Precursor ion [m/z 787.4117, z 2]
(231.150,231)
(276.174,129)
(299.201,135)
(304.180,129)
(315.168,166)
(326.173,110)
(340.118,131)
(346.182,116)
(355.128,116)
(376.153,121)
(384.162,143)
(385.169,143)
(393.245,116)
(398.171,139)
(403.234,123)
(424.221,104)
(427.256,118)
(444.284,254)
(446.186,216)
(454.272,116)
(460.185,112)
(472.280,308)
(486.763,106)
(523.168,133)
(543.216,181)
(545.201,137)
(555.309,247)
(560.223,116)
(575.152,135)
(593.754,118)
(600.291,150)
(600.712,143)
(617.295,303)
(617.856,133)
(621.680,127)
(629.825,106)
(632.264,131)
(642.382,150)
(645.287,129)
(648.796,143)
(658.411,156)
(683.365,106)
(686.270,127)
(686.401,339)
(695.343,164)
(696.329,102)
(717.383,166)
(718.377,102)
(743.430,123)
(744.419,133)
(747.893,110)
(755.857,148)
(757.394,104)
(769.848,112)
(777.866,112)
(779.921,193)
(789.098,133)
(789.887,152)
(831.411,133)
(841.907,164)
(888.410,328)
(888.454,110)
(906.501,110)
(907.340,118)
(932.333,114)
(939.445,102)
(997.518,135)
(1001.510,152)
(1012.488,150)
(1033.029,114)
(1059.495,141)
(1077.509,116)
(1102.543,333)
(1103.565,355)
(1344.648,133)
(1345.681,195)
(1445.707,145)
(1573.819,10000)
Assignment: KTLETIGDVAENQR
Conf.: good, 90%
PTMs: none | Calculated monoisotopic mass: 1572.8107 Da | Intensity explained: 59% | Bonds covered: 7 of 13 | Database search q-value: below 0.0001 | Protein match: Polar localization protein TipN (tipN, A0A0H3C899) | Protein positions: 480-493 | Species: Caulobacter vibrioides | Measured neutral mass: 1572.809 Da | Order not fixed by the main ion series: L3-E4, D8-V9, A10-R14
Ions assigned: 454.272 is b4-18; 472.280 is b4; 555.309 is b5-18; 617.295 is y5; 658.411 is a6; 686.401 is b6; 743.430 is b7; 831.411 is y7; 888.410 is y8; 1001.510 is y9; 1102.543 is y10; 1344.648 is y12; 1445.707 is y13; 1573.819 is precursor

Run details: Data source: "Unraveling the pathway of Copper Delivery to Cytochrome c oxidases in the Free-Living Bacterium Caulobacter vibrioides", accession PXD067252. Species sampled: Caulobacter vibrioides NA1000. Digestion was done with trypsin. Mass spectrometer used: timsTOF Pro.